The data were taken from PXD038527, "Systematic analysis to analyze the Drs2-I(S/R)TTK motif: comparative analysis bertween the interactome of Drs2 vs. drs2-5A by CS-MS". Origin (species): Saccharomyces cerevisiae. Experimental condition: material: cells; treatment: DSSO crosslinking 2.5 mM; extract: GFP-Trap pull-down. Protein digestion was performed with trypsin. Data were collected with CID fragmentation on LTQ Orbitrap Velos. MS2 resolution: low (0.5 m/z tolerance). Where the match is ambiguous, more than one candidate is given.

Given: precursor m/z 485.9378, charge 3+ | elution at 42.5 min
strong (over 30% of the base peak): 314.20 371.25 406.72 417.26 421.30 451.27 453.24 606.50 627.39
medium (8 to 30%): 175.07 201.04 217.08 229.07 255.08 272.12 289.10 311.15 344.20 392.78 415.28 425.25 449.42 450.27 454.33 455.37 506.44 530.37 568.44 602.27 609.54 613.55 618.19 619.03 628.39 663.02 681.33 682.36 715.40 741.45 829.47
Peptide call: MIKNDINPLIER (firm, 99%)
Bond coverage: 8 of 11; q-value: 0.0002; Residues whose order the peaks leave open: K3-D5, I10-E11
Fragment annotation:
175.07 y1+
217.08 a2+
314.20 y5++
371.25 y6++
415.28 b7++
417.26 y3+
530.37 y4+
602.27 b5+
606.50 y10++
627.39 y5+
628.39 y5+ 13C
663.02 y11++
715.40 b6+
741.45 y6+
829.47 b7+